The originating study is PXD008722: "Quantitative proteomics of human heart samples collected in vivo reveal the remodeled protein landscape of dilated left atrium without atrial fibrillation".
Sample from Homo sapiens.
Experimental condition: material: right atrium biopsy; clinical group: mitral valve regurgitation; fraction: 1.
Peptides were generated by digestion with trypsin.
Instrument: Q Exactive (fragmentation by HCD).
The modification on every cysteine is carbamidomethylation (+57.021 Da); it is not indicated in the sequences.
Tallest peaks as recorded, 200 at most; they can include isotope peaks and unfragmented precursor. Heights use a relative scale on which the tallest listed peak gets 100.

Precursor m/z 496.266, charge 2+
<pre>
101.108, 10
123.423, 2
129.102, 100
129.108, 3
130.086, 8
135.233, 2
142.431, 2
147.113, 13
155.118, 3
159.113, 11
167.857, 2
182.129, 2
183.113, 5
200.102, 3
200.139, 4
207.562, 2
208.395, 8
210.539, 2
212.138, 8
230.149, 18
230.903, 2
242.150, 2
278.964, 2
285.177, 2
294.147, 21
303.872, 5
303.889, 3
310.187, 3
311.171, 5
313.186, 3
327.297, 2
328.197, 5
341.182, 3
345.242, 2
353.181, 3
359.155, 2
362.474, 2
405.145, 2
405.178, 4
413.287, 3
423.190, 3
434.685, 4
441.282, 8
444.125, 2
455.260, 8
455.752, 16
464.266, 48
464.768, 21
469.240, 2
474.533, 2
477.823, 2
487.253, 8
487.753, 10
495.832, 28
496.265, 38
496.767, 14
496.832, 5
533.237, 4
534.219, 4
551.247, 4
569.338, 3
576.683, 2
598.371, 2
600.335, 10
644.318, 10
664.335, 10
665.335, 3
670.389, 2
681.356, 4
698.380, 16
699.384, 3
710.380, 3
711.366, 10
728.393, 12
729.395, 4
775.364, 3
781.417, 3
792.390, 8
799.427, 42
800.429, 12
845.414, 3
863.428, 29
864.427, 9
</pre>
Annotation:
mz,ion
147.113,y1 +K
294.147,y2 +M(ox)
423.190,y3 +E
551.247,y4 +Q
664.335,y5 +I
792.390,y6 +Q
863.428,y7 +A
200.139,b2 +KA
328.197,b3 +Q
441.282,b4 +I
569.338,b5 +Q
285.177,b5(2+)
698.380,b6 +E
845.414,b7 +M(ox)
129.102,y1-18
130.086,y1-17
230.149,y2-64
405.178,y3-18
533.237,y4-18
534.219,y4-17
600.335,y5-64
728.393,y6-64
775.364,y6-17
799.427,y7-64
182.129,b2-18
183.113,b2-17
310.187,b3-18
311.171,b3-17
212.138,b4-18(2+)
681.356,b6-17
341.182,b6-17(2+)
781.417,b7-64
101.108,a1
413.287,a4
670.389,a6
464.266,parent-64(2+)
487.253,parent-18(2+)
487.753,parent-17(2+)
496.265,parent(2+)
313.186,AQI internal
405.145,QEM(ox) internal
464.768,parent-64(2+) 13C
496.767,parent(2+) 13C
665.335,y5 13C
699.384,b6 13C
729.395,y6-64 13C
800.429,y7-64 13C
864.427,y7 13C
Peptide call: KAQIQEM(ox)K (very strong, 99%)
Monoisotopic mass: 990.5168 Da | Share of listed intensity explained: 77% | Cleavages seen: 7 of 7 | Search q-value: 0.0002 | Protein match: Coiled-coil domain-containing protein 25 (CCDC25, Q86WR0) | Neutral mass: 990.517 Da | Residues whose order the peaks leave open: none